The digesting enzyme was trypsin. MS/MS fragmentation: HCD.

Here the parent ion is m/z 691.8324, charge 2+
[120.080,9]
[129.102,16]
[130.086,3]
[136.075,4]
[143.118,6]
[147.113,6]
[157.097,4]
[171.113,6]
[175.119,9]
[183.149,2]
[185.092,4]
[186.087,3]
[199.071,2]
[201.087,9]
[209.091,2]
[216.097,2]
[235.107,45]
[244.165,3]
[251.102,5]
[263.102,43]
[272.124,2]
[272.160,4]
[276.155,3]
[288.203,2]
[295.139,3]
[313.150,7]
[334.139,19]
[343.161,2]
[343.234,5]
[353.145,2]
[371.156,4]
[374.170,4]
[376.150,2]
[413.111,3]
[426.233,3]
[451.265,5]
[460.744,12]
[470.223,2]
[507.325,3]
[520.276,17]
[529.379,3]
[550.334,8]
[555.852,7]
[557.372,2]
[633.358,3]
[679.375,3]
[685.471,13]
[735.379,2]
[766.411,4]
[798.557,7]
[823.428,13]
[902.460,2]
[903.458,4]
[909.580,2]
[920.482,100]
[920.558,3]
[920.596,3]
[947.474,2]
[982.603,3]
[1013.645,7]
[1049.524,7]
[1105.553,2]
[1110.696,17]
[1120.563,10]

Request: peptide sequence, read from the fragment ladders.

The neutral mass is 1381.650 Da for the 2+ precursor at m/z 691.8324.

y ions read from the C-terminal end; the starting point is water plus a proton (19.018):
y1 175.119: +156.101 = R
y2 288.203: +113.084 = L/I
y3 451.265: +163.062 = Y
y4 550.334: +99.069 = V
y5 679.375: +129.041 = E
y6 766.411: +87.036 = S
y7 823.428: +57.017 = G
y8 920.482: +97.054 = P
y9 1049.524: +129.042 = E
y10 1120.563: +71.039 = A
What remains between the final y ion and the whole peptide (MH+)? 262.09 = a gap that could be D + F, or M + M

Start at 1.007 (a proton) and follow the b series from the N-terminus:
b2 263.102: +262.095 = a gap that could be D + F, or M + M
b3 334.139: +71.037 = A

These singly charged ions give only part of the sequence: <262.095>AEPGSEVYLR. L stands for leucine or isoleucine, which have the same mass.

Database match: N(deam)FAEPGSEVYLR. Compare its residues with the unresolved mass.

Gap 262.095 -> N(deam)F (262.095)
Its calculated mass is 1381.651 Da, and the precursor gives 1381.650.

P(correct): 99%
Fragment matches: 920.482 [y8]; 235.107 [a2]; 263.102 [b2]; 334.139 [b3]; 823.428 [y7]; 460.744 [y8^2+]; 1120.563 [y10]; 201.087 [int(AE)]; 175.119 [y1]; 120.080 [imm(F)]; 550.334 [y4]; 1049.524 [y9]; 451.265 [y3]; 903.458 [y8-NH3]; 766.411 [y6]; 136.075 [imm(Y)]; 371.156 [int(EPGS)]; 679.375 [y5]; 470.223 [int(PGSEV)]; 288.203 [y2]